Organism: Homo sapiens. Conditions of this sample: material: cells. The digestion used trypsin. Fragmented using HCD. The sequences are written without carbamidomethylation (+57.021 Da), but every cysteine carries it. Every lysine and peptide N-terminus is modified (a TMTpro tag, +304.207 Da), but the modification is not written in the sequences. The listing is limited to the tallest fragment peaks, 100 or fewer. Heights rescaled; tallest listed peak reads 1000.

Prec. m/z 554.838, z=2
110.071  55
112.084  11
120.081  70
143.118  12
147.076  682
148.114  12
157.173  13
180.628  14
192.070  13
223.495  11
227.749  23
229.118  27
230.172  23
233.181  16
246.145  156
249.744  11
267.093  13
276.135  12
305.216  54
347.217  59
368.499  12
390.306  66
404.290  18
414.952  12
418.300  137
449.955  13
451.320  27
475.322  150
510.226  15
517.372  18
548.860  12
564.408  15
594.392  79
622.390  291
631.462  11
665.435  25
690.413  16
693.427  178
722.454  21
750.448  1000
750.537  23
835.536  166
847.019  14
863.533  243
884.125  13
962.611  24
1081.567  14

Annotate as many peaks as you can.
immonium F 120.08, y1+ 147.08, y2-NH3+ 229.12, y2+ 246.15, internal GFA 276.14, tag ion 305.22, a1+ 390.31, b1+ 418.30, b2+ 475.32, a3+ 594.39, b3+ 622.39, a4+ 665.44, b4+ 693.43, a5+ 722.45, b5+ 750.45, a6+ 835.54, b6+ 863.53, b7+ 962.61

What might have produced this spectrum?
LGFAGLVQ
Confidence: 0.99
Other possibilities: n/a

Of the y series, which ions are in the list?
y1 and y2.

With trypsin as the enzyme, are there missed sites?
No site was missed.

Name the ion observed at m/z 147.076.
m/z 147.076 = y1+; the last residue (Q), charge 1+.